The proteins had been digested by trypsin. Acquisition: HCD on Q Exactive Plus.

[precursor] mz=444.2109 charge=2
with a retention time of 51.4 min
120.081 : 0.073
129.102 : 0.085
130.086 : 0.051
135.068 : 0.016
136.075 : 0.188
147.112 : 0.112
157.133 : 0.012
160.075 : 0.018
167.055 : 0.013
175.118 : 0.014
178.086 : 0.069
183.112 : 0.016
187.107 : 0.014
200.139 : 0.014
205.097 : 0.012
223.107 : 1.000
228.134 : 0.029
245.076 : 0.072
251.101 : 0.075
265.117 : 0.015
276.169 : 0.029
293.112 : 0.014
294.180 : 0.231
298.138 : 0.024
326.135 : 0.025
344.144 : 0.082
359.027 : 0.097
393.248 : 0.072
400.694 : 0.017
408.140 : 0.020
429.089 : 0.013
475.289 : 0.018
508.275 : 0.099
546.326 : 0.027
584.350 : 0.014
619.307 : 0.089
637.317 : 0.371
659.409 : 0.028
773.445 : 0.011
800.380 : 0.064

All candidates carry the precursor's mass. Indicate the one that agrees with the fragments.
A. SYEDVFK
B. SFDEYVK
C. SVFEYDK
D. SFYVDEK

A = SYEDVFK. Match counts for b and y ions: 8 for A, 3 for B, 4 for C and 3 for D.

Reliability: almost certain
Matched peaks: imm F 120.081, y1-H2O 129.102, y1-NH3 130.086, imm Y 136.075, y1 147.112, a2 223.107, int ED 245.076, b2 251.101, int YE-CO 265.117, y2-H2O 276.169, int YE 293.112, y2 294.180, int EDV-H2O 326.135, int EDV 344.144, y3 393.248, y6++ 400.694, int YED 408.140, y4 508.275, y5-H2O 619.307, y5 637.317, y6 800.380